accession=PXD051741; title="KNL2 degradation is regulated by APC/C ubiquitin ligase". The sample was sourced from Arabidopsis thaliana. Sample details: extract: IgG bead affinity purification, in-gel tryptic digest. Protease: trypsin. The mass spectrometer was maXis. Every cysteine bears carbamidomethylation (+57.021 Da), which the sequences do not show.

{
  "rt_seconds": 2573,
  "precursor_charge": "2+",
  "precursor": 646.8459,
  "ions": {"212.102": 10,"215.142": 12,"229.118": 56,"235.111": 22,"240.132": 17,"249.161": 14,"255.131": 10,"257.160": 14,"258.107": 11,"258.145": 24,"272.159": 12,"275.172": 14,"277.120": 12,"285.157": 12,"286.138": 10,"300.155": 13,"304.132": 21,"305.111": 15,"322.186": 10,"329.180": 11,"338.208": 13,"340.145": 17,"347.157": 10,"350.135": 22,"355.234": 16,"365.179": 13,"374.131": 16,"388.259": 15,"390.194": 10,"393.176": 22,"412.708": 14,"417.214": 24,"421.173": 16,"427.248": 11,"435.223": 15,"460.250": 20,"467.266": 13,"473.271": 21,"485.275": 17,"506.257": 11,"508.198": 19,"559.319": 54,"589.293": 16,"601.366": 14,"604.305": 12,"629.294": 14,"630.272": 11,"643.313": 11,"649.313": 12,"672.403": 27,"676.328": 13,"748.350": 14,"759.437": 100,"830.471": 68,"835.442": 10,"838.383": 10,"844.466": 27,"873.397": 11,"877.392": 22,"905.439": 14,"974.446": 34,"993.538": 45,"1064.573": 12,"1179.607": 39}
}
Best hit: IN(deam)AYASLGNLQK (confidence 99%)
PTMs: deamidation on N2
Error: +0.0 ppm
Residues whose order the peaks leave open: G8-N9, Q11-K12
Peak labels: 759.44 y7, 830.47 y8, 229.12 b2, 559.32 y5, 993.54 y9, 1179.61 y11, 672.40 y6, 258.15 y2-NH3, 350.14 internal-N(deam)AY, 393.18 internal-AYAS, 485.28 y4-NH3, 421.17 internal-N(deam)AYA, 388.26 y3, 435.22 internal-YASL, 905.44 b9, 257.16 y2-H2O, 275.17 y2, 300.16 b3, 1064.57 y10, 285.16 internal-LGN, 272.16 a3, 329.18 internal-ASLG